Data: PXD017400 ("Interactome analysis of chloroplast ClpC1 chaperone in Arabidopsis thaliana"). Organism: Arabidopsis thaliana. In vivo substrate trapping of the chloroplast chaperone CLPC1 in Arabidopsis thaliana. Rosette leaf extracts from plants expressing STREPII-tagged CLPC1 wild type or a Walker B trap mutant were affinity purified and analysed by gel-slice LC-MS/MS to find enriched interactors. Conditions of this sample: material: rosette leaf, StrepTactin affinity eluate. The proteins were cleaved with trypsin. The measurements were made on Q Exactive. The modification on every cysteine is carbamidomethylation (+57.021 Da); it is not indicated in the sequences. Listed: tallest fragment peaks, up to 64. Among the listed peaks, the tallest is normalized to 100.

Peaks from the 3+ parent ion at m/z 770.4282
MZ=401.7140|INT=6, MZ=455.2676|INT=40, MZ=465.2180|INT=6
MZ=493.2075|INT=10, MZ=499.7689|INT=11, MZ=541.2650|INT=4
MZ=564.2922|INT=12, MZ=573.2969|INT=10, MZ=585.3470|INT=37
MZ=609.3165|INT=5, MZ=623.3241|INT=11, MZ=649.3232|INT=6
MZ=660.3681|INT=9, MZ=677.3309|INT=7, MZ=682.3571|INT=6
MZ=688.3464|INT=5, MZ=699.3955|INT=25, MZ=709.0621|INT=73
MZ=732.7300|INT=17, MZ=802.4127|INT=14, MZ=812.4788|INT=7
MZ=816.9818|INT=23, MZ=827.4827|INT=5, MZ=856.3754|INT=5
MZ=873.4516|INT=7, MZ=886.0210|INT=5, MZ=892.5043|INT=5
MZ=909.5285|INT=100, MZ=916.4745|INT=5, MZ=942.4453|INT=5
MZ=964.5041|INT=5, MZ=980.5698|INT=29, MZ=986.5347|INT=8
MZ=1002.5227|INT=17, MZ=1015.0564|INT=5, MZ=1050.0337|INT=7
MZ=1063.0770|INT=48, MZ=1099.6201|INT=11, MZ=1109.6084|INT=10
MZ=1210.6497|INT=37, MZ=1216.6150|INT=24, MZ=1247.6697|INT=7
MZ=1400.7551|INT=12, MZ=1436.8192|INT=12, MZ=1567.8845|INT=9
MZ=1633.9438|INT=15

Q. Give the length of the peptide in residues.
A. It has 21 residues.

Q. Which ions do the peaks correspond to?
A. 455.2676 = y8++, 493.2075 = internal PEEH, 585.3470 = y5, 677.3309 = b6, 682.3571 = y6-NH3, 699.3955 = y6, 732.7300 = y20+++, 812.4788 = y7, 816.9818 = y15++, 873.4516 = b8, 892.5043 = y8-NH3, 909.5285 = y8, 980.5698 = y9, 986.5347 = b9, 1063.0770 = y19++, 1099.6201 = b10, 1109.6084 = y10, 1210.6497 = y11, 1400.7551 = b13, 1436.8192 = y13

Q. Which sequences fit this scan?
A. IAPEEHPVLLTEAPLNPKANR, 0.99